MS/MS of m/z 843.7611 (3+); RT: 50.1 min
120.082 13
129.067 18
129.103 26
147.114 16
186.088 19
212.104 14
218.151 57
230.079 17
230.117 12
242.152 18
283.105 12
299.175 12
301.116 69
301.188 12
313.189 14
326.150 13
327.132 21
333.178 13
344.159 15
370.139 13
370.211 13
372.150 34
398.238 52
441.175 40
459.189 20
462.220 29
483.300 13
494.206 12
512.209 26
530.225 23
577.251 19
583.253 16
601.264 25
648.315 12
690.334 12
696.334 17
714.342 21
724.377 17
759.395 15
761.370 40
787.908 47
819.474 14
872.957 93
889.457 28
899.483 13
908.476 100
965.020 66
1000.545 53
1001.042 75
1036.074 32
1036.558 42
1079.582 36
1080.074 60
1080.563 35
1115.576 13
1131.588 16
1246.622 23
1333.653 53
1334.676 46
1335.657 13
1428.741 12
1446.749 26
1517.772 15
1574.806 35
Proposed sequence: AGGDASAALAGLGALSDEIKALDEDAK
Probability: 0.99
Other contenders: none close
Modifications: none
Elemental formula: C106H177N29O42
Intensity explained: 80%
Backbone bonds with an ion: 23 of 26
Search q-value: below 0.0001
Protein match: Serine--tRNA ligase (serS, A0A4V0YRA5)
Order not fixed by the main ion series: A1-G2, G11-L12, E18-I19
Matched peaks:
120.082 13 ?
129.067 18 b2
129.103 26 y1-H2O
147.114 16 y1
186.088 19 b3
212.104 14 int ASA-H2O
218.151 57 y2
230.079 17 int GGD
230.117 12 int ASA
242.152 18 int LAG
283.105 12 b4-H2O
299.175 12 int AGLG
301.116 69 b4
301.188 12 ?
313.189 14 int ALAG
326.150 13 ?
327.132 21 ?
333.178 13 y3
344.159 15 a5
370.139 13 ?
370.211 13 ?
372.150 34 b5
398.238 52 ?
441.175 40 b6-H2O
459.189 20 b6
462.220 29 y4
483.300 13 ?
494.206 12 ?
512.209 26 b7-H2O
530.225 23 b7
577.251 19 y5
583.253 16 b8-H2O
601.264 25 b8
648.315 12 ?
690.334 12 y6
696.334 17 b9-H2O
714.342 21 b9
724.377 17 ?
759.395 15 y14++
761.370 40 y7
787.908 47 y15++
819.474 14 ?
872.957 93 y17++
889.457 28 y8
899.483 13 y18-H2O++
908.476 100 y18++
965.020 66 y19++
1000.545 53 y20++
1001.042 75 y20++ 13C
1036.074 32 y21++
1036.558 42 ?
1079.582 36 y22++
1080.074 60 y22++ 13C
1080.563 35 ?
1115.576 13 ?
1131.588 16 y10
1246.622 23 y11
1333.653 53 y12
1334.676 46 ?
1335.657 13 ?
1428.741 12 y13-H2O
1446.749 26 y13
1517.772 15 y14
1574.806 35 y15

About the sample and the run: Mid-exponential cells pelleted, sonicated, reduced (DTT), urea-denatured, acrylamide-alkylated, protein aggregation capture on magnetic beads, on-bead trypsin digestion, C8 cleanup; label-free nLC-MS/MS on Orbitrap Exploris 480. Conditions of this sample: material: cells; genotype: wild type; treatment: electron donor: methanol; dose: 20 mM; medium: sulfate basal medium with cobalt and vitamin B12; time: mid-exponential phase. enzyme=trypsin. Tandem mass spectra were obtained on Orbitrap Exploris 480 by means of HCD fragmentation.